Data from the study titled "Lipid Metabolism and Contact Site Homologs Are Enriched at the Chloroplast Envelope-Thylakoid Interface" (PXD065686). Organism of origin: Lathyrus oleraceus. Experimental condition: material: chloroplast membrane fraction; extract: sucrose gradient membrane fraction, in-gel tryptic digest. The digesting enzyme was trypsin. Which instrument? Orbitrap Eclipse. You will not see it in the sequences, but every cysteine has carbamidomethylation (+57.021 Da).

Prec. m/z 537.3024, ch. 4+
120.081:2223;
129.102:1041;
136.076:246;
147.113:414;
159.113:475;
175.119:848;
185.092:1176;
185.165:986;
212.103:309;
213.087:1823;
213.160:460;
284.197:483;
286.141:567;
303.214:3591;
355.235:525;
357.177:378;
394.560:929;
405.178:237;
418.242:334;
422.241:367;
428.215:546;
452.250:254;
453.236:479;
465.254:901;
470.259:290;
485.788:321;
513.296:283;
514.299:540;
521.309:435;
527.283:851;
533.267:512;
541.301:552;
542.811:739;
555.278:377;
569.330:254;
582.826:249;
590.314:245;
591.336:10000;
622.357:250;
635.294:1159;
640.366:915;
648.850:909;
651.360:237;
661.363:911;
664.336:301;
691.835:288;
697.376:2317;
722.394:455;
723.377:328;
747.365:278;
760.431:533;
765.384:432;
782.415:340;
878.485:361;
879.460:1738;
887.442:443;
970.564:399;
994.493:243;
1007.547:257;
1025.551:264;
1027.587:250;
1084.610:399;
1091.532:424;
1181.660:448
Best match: LVAAIDGLPDPGGPLVKDDKR
Probability: 0.98
Mods: none; Mass error: +0.5 ppm; Explained intensity: 67%; Backbone bonds with an ion: 16 of 20; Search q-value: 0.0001; From protein: TPM domain-containing protein (KIW84_064017, A0A9D4WBK9); Location: 226-246; Species: Pisum sativum; Measured neutral mass: 2145.180 Da; Order taken from the database: L1-V2, I5-G7, P14-L15
Assignments:
120.081:2223 "?";
129.102:1041 "?";
136.076:246 "?";
147.113:414 "?";
159.113:475 "?";
175.119:848 "y1+";
185.092:1176 "int(PD-CO)";
185.165:986 "a2+";
212.103:309 "int(PGG)";
213.087:1823 "int(PD)";
213.160:460 "b2+";
284.197:483 "b3+";
286.141:567 "int(IDG)";
303.214:3591 "y2+";
355.235:525 "b4+";
357.177:378 "int(AIDG)";
394.560:929 "y11+++";
405.178:237 "?";
418.242:334 "y3+";
422.241:367 "int(PGGPL)";
428.215:546 "?";
452.250:254 "?";
453.236:479 "?";
465.254:901 "y13+++";
470.259:290 "?";
485.788:321 "y8++";
513.296:283 "?";
514.299:540 "y9++";
521.309:435 "int(PGGPLV)";
527.283:851 "?";
533.267:512 "y4+";
541.301:552 "?";
542.811:739 "y10++";
555.278:377 "?";
569.330:254 "?";
582.826:249 "y11-NH3++";
590.314:245 "?";
591.336:10000 "y11++";
622.357:250 "b7-H2O+";
635.294:1159 "?";
640.366:915 "b7+";
648.850:909 "y12++";
651.360:237 "?";
661.363:911 "y5+";
664.336:301 "?";
691.835:288 "?";
697.376:2317 "y13++";
722.394:455 "?";
723.377:328 "?";
747.365:278 "?";
760.431:533 "y6+";
765.384:432 "?";
782.415:340 "?";
878.485:361 "?";
879.460:1738 "?";
887.442:443 "?";
970.564:399 "y8+";
994.493:243 "?";
1007.547:257 "?";
1025.551:264 "?";
1027.587:250 "y9+";
1084.610:399 "y10+";
1091.532:424 "?";
1181.660:448 "y11+"